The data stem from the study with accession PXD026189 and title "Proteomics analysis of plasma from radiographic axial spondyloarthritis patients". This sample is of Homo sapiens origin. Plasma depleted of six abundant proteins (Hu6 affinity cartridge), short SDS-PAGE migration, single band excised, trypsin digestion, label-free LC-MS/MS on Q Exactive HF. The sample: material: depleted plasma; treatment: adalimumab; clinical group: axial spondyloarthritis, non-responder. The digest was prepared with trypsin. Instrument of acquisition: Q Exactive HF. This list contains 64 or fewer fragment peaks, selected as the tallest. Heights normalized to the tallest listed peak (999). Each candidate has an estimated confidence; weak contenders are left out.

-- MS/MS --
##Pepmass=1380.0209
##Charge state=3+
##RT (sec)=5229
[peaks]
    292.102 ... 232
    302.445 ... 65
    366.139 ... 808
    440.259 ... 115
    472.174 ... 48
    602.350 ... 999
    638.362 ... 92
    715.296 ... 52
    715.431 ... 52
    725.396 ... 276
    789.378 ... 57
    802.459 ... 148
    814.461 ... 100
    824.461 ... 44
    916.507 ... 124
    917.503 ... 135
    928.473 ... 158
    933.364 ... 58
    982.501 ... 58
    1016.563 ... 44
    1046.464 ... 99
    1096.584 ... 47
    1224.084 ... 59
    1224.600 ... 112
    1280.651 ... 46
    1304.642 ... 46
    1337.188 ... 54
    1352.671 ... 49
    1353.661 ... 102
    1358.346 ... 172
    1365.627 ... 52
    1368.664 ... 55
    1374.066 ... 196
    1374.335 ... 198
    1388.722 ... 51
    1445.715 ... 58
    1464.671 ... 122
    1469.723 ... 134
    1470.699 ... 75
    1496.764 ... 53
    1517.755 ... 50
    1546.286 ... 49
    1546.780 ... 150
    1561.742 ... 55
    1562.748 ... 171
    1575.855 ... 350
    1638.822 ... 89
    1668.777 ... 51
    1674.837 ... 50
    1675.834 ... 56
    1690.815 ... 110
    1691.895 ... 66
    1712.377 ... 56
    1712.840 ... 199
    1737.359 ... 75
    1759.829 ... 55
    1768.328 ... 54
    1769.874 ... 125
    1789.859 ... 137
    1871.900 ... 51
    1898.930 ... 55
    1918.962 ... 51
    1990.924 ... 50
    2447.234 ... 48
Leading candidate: NNNEKDM(ox)ALTAFVLISLQ(deam)EAKDIC(cam)EEQVNSLPGSITK as its M+1 isotope
Match probability: 45%
Could also be: NNNEKDM(ox)ALTAFVLISLQ(deam)EAKDIC(cam)EEQVN(deam)SLPGSITK, probability 30%; NNNEKDM(ox)ALTAFVLISLQEAKDIC(cam)EEQVN(deam)SLPGSITK as its M+1 isotope, probability 5%
The extra dalton could be deamidation or an isotope peak.
Source protein: Complement C3 (C3, P01024)
Residues: 1135-1171
Species: Homo sapiens
Observed mass: 4137.041 Da (M+1 peak)
Ions assigned for the first candidate:
b4: 472.174
y6: 602.350
b6: 715.296
y7: 715.431
b14(2+): 789.378
y8: 802.459
y9: 916.507
y9 13C: 917.503
b8: 933.364
b9: 1046.464
y22(2+): 1224.084
y23(2+): 1280.651
y24(2+): 1337.188
precursor-CH4SO(3+): 1358.346
b12: 1365.627
b24(2+): 1368.664
b13: 1464.671
y28(2+): 1546.286
y28(2+) 13C: 1546.780
y14: 1561.742
y14 13C: 1562.748
y15: 1674.837
y15 13C: 1675.834
b15: 1690.815
b31-NH3(2+): 1759.829
b31(2+): 1768.328
y16: 1789.859
y22: 2447.234